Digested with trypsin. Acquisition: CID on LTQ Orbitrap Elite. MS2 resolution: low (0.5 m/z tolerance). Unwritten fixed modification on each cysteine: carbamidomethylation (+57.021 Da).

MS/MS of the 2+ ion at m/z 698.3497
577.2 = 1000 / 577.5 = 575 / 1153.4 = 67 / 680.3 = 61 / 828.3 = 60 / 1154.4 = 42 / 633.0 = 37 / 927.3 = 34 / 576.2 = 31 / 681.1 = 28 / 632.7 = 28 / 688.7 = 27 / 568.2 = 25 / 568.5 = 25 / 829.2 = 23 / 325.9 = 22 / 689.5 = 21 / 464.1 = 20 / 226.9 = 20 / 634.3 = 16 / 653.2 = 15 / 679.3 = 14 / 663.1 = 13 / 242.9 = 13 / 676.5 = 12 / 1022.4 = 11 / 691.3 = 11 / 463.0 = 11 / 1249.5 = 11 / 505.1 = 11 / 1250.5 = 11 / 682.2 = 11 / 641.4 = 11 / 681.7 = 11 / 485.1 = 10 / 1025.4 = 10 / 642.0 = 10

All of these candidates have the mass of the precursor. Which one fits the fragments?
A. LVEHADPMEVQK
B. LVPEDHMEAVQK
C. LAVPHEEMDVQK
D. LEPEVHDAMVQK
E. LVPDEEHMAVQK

Answer: D
Matching the b and y ions to the spectrum gives 4 for A, 4 for B, 3 for C, 13 for D and 4 for E.

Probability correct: 99%
Fragment annotation:
m/z 568.2: b5
m/z 576.2: y5
m/z 577.2: y10^2
m/z 632.7: y11-H2O^2
m/z 828.3: y7
m/z 829.2: y7 iso1
m/z 927.3: y8
m/z 1153.4: y10
m/z 1154.4: y10 iso1
m/z 1249.5: b11
m/z 1250.5: b11 iso1